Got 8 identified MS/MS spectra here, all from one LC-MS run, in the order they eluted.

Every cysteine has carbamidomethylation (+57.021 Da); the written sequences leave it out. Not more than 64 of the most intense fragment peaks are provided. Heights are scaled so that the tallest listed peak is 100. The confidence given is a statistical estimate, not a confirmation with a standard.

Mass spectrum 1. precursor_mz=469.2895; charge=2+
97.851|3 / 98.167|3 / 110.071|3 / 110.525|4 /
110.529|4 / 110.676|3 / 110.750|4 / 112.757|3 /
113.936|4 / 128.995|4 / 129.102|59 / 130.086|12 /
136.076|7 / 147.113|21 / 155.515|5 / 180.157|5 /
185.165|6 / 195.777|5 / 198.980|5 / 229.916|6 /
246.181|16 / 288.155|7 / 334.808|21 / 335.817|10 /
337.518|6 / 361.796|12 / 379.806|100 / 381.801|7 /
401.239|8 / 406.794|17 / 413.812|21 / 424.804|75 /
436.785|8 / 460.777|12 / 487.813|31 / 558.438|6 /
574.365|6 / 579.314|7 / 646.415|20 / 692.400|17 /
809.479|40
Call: KYSSIIVK 0.99
PTMs: none
Calculated monoisotopic mass: 936.5644 Da
Backbone bonds with an ion: 5 of 7
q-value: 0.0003
Protein: Structural maintenance of chromosomes protein 1, putative (PBANKA_0917500, A0A509APU6)
Residues the ladder does not order: S3-I5
Ions assigned:
- 129.102: y1-18
- 130.086: y1-17
- 136.076: immonium Y
- 147.113: y1
- 246.181: y2
- 288.155: int SSI
- 401.239: int SSII
- 460.777: p-17(2+)
- 579.314: b5
- 646.415: y6
- 692.400: b6
- 809.479: y7

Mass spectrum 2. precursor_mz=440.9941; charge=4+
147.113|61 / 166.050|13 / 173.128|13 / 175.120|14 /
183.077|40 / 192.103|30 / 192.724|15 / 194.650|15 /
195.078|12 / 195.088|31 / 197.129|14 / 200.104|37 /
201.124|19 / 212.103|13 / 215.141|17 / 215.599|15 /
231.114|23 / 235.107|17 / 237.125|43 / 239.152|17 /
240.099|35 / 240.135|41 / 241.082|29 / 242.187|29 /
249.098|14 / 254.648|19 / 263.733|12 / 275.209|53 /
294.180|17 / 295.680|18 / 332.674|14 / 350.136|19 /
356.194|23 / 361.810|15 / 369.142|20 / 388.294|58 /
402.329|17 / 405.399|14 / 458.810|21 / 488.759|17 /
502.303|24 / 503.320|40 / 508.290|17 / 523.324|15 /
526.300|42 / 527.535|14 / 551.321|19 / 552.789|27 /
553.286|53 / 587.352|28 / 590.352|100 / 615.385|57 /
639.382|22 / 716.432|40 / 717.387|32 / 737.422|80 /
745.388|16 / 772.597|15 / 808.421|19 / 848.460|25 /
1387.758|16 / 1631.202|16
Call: AQKPTIQEQFSDLKK 0.99
PTMs: none
Calculated monoisotopic mass: 1759.9468 Da
Backbone bonds with an ion: 10 of 14
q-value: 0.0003
Protein: Pre-mRNA-processing factor 6, putative (PBANKA_0937400, A0A509AK68)
Residues the ladder does not order: A1-Q2, P4-T5, Q7-Q9
Ions assigned:
- 147.113: y1
- 183.077: b2-17
- 194.650: y3(2+)
- 197.129: int TI-18
- 200.104: b2
- 215.141: int TI
- 235.107: int FS
- 242.187: int LK
- 254.648: b5-18(2+)
- 275.209: y2
- 295.680: y5(2+)
- 350.136: int FSD
- 388.294: y3
- 488.759: y8-18(2+)
- 503.320: y4
- 508.290: b5-18
- 526.300: b5
- 552.789: y9-18(2+)
- 553.286: y9-17(2+)
- 590.352: y5
- 639.382: b6
- 717.387: y12(2+)
- 737.422: y6
- 848.460: y7-17

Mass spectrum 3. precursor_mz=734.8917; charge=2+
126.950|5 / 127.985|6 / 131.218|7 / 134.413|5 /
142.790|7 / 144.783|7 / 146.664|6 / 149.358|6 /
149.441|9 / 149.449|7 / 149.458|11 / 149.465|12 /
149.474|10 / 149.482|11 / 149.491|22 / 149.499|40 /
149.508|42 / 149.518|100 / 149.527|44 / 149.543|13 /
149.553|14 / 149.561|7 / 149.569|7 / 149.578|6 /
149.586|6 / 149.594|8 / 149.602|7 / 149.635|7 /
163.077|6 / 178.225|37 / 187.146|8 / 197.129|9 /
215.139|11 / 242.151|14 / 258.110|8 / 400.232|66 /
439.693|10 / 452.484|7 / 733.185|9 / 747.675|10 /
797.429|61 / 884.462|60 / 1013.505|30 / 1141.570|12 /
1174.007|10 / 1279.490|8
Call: ITLQESPNSVPAGR 0.90
PTMs: none
Calculated monoisotopic mass: 1467.7682 Da
Backbone bonds with an ion: 6 of 13
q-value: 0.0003
Protein: DNA replication licensing factor MCM2 (PBANKA_1024900, A0A509AJY2)
Residues the ladder does not order: I1-T2, P7-V10, P11-R14
Ions assigned:
- 187.146: a2
- 197.129: b2-18
- 215.139: b2
- 400.232: y4
- 797.429: y8
- 884.462: y9
- 1013.505: y10
- 1141.570: y11

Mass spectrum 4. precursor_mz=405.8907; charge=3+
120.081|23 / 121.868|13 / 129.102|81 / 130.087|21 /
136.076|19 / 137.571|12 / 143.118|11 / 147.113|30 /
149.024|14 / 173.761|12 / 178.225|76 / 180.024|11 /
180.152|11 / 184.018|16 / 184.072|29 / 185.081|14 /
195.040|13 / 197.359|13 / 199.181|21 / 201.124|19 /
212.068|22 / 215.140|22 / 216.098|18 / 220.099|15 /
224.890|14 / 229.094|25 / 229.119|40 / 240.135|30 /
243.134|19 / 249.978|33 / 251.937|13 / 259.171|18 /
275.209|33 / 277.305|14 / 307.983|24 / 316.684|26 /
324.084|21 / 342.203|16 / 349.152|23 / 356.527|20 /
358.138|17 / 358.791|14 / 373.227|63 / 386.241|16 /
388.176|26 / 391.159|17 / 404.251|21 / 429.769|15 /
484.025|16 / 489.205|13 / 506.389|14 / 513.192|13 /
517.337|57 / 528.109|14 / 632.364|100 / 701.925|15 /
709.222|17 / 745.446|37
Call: NNELLDLEKK 0.99
PTMs: none
Calculated monoisotopic mass: 1214.6507 Da
Backbone bonds with an ion: 8 of 9
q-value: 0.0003
Protein: WD repeat-containing protein 65, putative (PBANKA_1035700, A0A509AL87)
Residues the ladder does not order: none
Ions assigned:
- 129.102: y1-18
- 130.087: y1-17
- 147.113: y1
- 212.068: b2-17
- 229.094: b2
- 259.171: y4(2+)
- 275.209: y2
- 316.684: y5(2+)
- 342.203: int LLD
- 358.138: b3
- 373.227: y6(2+)
- 386.241: y3-18
- 404.251: y3
- 429.769: y7(2+)
- 517.337: y4
- 632.364: y5
- 745.446: y6

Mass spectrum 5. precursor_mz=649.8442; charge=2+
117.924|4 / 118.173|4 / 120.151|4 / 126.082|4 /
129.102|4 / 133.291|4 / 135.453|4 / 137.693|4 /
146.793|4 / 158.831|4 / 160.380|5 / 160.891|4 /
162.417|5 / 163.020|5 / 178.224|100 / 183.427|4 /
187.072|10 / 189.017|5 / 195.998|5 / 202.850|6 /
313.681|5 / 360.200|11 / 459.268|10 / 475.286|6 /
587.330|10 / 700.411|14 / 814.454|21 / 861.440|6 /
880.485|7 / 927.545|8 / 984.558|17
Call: AGGEGLNLQVANR 0.99
PTMs: none
Calculated monoisotopic mass: 1297.6739 Da
Backbone bonds with an ion: 7 of 12
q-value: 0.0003
Protein: DNA repair protein rhp16, putative (PBANKA_1463700, A0A509AWK1)
Residues the ladder does not order: A1-E4, A11-R13
Ions assigned:
- 360.200: y3
- 459.268: y4
- 587.330: y5
- 700.411: y6
- 814.454: y7
- 927.545: y8
- 984.558: y9

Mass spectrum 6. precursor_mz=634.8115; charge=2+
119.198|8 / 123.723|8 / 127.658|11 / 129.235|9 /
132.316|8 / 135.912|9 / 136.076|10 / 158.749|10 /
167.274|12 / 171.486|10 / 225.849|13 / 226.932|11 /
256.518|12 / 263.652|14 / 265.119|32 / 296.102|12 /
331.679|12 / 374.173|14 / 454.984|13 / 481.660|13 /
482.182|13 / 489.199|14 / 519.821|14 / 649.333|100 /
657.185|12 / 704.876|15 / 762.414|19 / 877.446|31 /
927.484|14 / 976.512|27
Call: EYVDIPFTER 0.90
PTMs: none
Calculated monoisotopic mass: 1267.6085 Da
Backbone bonds with an ion: 4 of 9
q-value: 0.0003
Protein: glutamate synthase (NADH) (PBANKA_1009500, A0A509AMP0)
Residues the ladder does not order: E1-Y2, P6-R10
Ions assigned:
- 136.076: immonium Y
- 265.119: a2
- 374.173: b3-18
- 489.199: b4-18
- 649.333: y5
- 762.414: y6
- 877.446: y7
- 976.512: y8

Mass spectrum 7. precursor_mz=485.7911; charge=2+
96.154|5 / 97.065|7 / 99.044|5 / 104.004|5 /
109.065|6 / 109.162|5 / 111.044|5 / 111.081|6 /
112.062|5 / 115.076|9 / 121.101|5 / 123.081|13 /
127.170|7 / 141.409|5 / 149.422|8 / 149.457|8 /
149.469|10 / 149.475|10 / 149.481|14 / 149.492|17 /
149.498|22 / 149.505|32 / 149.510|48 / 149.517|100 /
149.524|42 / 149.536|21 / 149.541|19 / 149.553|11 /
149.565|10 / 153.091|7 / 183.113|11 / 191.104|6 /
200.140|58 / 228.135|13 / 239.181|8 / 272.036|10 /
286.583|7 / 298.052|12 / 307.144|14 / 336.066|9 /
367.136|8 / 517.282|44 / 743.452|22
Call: NILLPLCK 0.85
PTMs: only the fixed ones
Calculated monoisotopic mass: 969.5681 Da
Backbone bonds with an ion: 3 of 7
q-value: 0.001
Protein: Dynein axonemal assembly factor 5 TPR repeats domain-containing protein (PBANKA_0934900, A0A509AKG5)
Residues the ladder does not order: N1-I2, P5-L6, C7-K8
Ions assigned:
- 200.140: a2
- 228.135: b2
- 307.144: y2
- 517.282: y4
- 743.452: y6

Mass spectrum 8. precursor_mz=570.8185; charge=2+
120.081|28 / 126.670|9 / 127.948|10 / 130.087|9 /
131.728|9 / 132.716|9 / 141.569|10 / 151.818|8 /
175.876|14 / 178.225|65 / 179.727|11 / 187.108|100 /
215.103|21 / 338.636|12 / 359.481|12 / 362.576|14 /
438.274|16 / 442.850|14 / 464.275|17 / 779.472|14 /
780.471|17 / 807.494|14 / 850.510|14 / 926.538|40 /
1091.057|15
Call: DVFDLLYKK 0.90
PTMs: none
Calculated monoisotopic mass: 1139.6227 Da
Backbone bonds with an ion: 3 of 8
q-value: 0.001
Protein: Structural maintenance of chromosomes protein (PBANKA_1108700, A0A509ALR5)
Residues the ladder does not order: D1-V2, D4-L6, Y7-K9
Ions assigned:
- 120.081: immonium F
- 130.087: y1-17
- 187.108: a2
- 215.103: b2
- 438.274: y3
- 779.472: y6
- 926.538: y7

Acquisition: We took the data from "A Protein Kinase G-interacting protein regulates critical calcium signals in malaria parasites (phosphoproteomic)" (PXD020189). The origin of the sample is Plasmodium berghei ANKA. Proteins separated by SDS-PAGE, 180-220 kDa band excised, in-gel trypsin digestion, TiO2 then Fe-NTA phosphopeptide enrichment; nanoLC C18 90 min gradient, Orbitrap Fusion Lumos DDA with HCD. The proteins underwent trypsin digestion. Recorded on Orbitrap Fusion Lumos.